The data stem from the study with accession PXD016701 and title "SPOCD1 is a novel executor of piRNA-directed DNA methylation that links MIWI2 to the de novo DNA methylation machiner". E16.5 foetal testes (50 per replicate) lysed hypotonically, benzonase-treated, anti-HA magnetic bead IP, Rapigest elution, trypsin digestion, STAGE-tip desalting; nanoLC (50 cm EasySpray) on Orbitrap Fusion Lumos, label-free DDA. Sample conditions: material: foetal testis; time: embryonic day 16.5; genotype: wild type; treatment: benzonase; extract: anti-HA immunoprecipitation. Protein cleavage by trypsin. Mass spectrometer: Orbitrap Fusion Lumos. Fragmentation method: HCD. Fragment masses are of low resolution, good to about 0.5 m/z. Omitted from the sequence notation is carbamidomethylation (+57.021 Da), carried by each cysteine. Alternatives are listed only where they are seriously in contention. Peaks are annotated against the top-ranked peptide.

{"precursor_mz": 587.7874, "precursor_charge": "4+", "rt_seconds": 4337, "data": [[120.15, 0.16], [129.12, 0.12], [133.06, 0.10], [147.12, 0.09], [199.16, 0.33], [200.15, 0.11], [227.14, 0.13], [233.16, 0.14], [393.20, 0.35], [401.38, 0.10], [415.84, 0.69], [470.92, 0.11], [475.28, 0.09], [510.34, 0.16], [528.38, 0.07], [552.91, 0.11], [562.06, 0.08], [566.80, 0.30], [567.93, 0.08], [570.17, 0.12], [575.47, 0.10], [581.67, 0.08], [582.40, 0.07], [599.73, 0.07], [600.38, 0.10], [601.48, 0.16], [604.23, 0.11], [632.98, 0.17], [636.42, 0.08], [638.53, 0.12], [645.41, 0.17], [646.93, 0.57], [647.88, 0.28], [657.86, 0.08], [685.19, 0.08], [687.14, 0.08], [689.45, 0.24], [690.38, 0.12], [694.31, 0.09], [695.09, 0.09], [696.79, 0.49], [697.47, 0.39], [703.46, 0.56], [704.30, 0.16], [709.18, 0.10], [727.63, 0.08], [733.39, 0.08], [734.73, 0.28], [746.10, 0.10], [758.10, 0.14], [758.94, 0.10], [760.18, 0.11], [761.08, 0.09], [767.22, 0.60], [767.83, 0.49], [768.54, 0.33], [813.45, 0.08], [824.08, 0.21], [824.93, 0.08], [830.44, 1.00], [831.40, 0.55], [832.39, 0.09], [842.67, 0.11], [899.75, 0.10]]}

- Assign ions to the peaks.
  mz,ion
147.12,y(1) +K
475.28,y(4) +SIQ
604.23,y(5) +E
733.39,y(6) +E
830.44,y(7) +P
415.84,y(7)++
510.34,b(9)++
566.80,b(10)++ +I
646.93,b(11)++ +C
703.46,b(12)++ +L
760.18,b(13)++ +L
582.40,b(15)+++ +PE
129.12,y(1)-H2O
813.45,y(7)-NH3
599.73,y(10)-H2O++
199.16,b(2)-NH3
694.31,b(12)-H2O++
831.40,y(7) isotope

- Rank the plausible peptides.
  1. SKDDSDKENICLLPEESIQK: firm, 99%

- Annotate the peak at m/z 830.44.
  Ion y(7) is the peak at m/z 830.44: the last 7 residues (PEESIQK), charge 1+.

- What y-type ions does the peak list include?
  y1, y4, y5, y6 and y7.